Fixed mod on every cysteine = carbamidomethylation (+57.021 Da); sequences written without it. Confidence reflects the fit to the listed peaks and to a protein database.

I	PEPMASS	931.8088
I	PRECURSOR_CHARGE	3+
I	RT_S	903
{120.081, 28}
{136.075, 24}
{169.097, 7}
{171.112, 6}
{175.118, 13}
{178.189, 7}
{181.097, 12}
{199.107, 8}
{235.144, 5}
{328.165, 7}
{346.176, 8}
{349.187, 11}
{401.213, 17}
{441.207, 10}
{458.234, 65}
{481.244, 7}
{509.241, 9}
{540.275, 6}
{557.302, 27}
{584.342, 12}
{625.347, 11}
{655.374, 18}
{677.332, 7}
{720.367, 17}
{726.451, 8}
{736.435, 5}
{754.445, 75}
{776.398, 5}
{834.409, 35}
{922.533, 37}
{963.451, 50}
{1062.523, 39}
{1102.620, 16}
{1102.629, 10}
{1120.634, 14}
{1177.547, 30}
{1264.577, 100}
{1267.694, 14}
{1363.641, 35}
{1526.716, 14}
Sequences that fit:
#1 KDGLGLAVPAPTFYVSDVENYVGPER (0.99)
Modified residues: none
Share of listed intensity explained: 92%
Backbone bonds with an ion: 17 of 25
Precursor neutral mass: 2792.405 Da
Peak assignments: 120.081 -> imm. F | 136.075 -> imm. Y | 169.097 -> internal-PA | 171.112 -> internal-GL | 175.118 -> y1 | 199.107 -> b4-NH3 2+ | 328.165 -> internal-PTF-H2O | 346.176 -> internal-PTF | 401.213 -> y3 | 441.207 -> y4-NH3 | 458.234 -> y4 | 509.241 -> internal-PTFY | 540.275 -> y5-NH3 | 557.302 -> y5 | 584.342 -> b6 | 625.347 -> b13-H2O 2+ | 655.374 -> b7 | 677.332 -> internal-PAPTFY | 720.367 -> y6 | 726.451 -> a8 | 736.435 -> b8-H2O | 754.445 -> b8 | 834.409 -> y7 | 922.533 -> b10 | 963.451 -> y8 | 1062.523 -> y9 | 1102.629 -> b12-H2O | 1120.634 -> b12 | 1177.547 -> y10 | 1264.577 -> y11 | 1267.694 -> b13 | 1363.641 -> y12 | 1526.716 -> y13

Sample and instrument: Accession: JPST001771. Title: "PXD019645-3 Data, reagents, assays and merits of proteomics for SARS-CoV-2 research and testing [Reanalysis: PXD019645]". Recorded for this sample: material: cells. The peptides result from digestion with trypsin. Measurements were performed with Orbitrap Fusion Lumos as the instrument.